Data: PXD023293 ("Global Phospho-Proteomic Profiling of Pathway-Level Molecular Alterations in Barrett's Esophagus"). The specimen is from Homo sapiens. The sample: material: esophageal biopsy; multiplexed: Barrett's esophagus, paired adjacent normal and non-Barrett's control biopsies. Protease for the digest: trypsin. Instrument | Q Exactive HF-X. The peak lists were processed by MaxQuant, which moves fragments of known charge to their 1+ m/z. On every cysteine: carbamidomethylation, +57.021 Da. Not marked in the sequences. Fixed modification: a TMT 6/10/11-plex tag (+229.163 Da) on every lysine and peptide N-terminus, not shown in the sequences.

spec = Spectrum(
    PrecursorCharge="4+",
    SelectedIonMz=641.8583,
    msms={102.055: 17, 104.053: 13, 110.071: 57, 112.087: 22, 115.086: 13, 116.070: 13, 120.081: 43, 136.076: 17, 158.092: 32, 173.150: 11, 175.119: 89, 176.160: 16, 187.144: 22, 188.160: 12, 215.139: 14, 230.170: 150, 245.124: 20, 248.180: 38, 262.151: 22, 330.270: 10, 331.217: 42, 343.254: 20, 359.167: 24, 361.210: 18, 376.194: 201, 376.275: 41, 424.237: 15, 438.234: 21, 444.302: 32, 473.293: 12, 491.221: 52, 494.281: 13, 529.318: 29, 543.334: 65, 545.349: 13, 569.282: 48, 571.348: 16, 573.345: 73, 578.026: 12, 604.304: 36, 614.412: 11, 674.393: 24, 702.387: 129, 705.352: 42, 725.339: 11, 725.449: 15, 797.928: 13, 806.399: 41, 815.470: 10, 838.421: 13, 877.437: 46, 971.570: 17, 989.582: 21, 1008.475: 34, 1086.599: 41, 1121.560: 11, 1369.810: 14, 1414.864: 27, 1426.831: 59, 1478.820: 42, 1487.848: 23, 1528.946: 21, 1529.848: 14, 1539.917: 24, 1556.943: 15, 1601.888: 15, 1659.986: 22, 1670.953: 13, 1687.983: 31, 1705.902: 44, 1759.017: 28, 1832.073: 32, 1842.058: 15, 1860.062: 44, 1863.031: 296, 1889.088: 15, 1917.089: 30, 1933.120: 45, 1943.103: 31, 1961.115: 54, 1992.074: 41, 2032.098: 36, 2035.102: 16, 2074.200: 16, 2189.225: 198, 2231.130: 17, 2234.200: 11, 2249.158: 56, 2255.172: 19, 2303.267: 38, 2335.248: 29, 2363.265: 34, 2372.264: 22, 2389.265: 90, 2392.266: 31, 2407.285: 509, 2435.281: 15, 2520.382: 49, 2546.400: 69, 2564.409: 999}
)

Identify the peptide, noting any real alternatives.
TIEELRDKIMATTIDNSR
Est. probability: 0.99
Other contenders: -

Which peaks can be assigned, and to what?
175.12 = y1; 262.15 = y2; 376.19 = y3; 491.22 = y4; 604.30 = y5; 705.35 = y6; 806.40 = y7; 877.44 = y8; 1008.48 = y9; 1121.56 = y10; 1478.82 = y11; 1863.03 = y14; 1992.07 = y15; 2234.20 = y17; 331.22 = b1; 444.30 = b2; 573.35 = b3; 702.39 = b4; 815.47 = b5; 971.57 = b6; 1086.60 = b7; 1556.94 = b9; 1687.98 = b10; 1759.02 = b11; 1860.06 = b12; 1961.12 = b13; 2074.20 = b14; 2189.23 = b15; 2303.27 = b16; 158.09 = y1-17; 245.12 = y2-17; 359.17 = y3-17; 1426.83 = b8-17; 1539.92 = b9-17; 1670.95 = b10-17; 1842.06 = b12-18; 1943.10 = b13-18; 545.35 = a3; 674.39 = a4; 1528.95 = a9; 1659.99 = a10; 1832.07 = a12; 1933.12 = a13; 2564.41 = p; 102.06 = immonium E; 104.05 = immonium M; 112.09 = immonium R-17; 230.17 = cleaved tag

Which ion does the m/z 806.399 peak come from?
Ion: y7. m/z: 806.399. Corresponds to the last 7 residues (TTIDNSR), charge 1+.